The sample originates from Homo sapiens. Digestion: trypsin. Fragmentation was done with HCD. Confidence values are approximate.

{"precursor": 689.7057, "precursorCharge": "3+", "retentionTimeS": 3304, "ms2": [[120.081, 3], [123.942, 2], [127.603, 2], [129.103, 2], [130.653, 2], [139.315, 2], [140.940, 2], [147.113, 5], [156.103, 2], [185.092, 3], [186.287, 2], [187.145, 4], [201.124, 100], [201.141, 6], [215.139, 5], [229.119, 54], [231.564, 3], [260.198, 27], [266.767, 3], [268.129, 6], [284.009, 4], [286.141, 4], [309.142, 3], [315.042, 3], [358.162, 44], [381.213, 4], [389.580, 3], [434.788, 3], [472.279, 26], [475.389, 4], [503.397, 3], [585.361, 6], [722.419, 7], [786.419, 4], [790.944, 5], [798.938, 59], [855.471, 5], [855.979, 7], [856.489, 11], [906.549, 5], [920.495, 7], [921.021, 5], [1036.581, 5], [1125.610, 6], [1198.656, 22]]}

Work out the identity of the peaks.
a2 at 201.124; y14^2 at 798.938; b2 at 229.119; b3 at 358.162; y2 at 260.198; y4 at 472.279; y10 at 1198.656; y15^2 isotope at 855.979; y6 at 722.419; internal PST-18 at 268.129; y5 at 585.361; internal TI at 215.139; y15^2 at 855.471; y1 at 147.113; y8 at 906.549; internal PST at 286.141; internal TI-28 at 187.145; internal PS at 185.092; y1-18 at 129.103

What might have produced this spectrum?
{"DIELPSTIYEALHLPDIK": "99%"}

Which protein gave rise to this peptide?
52 kDa repressor of the inhibitor of the protein kinase (THAP12, O43422), residues 655 to 672.

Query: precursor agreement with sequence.
Calculated m/z 689.7051 implies an error of +0.8 ppm.

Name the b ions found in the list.
b2 and b3.